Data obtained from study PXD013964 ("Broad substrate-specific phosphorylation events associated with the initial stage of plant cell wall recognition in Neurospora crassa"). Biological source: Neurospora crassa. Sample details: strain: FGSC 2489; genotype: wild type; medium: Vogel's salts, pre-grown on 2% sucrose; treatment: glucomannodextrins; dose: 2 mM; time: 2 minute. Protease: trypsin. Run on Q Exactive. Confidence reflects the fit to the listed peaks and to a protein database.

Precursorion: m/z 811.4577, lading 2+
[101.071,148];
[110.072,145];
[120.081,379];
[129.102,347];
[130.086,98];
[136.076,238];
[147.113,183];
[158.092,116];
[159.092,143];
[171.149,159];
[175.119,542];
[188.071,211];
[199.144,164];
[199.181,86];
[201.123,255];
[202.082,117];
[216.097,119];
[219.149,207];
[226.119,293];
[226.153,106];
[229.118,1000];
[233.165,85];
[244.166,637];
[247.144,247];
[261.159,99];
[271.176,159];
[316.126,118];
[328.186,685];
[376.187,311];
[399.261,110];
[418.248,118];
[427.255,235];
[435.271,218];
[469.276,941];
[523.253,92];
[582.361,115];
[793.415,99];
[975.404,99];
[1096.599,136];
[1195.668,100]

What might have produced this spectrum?
VEVVVSNAELIPQPK 0.99

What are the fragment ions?
b2 (229.118); y4 (469.276); b3 (328.186); y2 (244.166); y1-H2O (129.102); PQ internal (226.119); a2 (201.123); b4 (427.255); y1 (147.113); VV internal (199.144); VV-CO internal (171.149); immonium Q (101.071); y10 (1096.599); SN internal (202.082); y5 (582.361); a4 (399.261); y2-H2O (226.153); y11 (1195.668); y1-NH3 (130.086)

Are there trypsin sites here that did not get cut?
Count: 0.

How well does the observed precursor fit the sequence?
The mass error is -4.8 ppm, as the calculated m/z is 811.4616.